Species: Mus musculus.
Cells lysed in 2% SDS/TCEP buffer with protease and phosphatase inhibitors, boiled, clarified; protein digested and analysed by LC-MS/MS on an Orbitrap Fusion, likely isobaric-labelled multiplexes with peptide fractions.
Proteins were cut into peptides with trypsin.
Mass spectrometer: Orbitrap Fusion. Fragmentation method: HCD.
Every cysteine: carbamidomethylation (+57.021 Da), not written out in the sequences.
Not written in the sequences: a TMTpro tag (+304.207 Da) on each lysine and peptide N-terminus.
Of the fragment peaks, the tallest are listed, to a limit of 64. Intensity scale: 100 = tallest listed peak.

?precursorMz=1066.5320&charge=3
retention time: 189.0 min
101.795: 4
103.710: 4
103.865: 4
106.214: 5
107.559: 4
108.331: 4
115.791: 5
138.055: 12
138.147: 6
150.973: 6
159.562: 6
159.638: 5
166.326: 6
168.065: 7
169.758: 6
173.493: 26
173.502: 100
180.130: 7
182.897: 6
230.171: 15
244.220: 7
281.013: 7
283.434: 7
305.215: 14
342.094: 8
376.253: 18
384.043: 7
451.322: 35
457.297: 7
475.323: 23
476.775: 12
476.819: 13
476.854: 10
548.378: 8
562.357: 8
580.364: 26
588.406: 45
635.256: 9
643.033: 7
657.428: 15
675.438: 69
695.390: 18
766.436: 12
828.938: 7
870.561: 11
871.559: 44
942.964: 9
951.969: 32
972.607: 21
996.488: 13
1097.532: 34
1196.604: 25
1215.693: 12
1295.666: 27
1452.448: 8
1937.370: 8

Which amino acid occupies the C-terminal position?
K, lysine.

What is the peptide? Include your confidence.
AVLSPVTNEDEDDNVVVTDDADEK, secure

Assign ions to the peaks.
- y1, 451.322
- y2, 580.364
- y3, 695.390
- y4, 766.436
- y6, 996.488
- y7, 1097.532
- y8, 1196.604
- y9, 1295.666
- b1, 376.253
- b2, 475.323
- b3, 588.406
- b4, 675.438
- b6, 871.559
- b7, 972.607
- b9, 1215.693
- y2-H2O, 562.357
- b4-H2O, 657.428
- tag ion, 305.215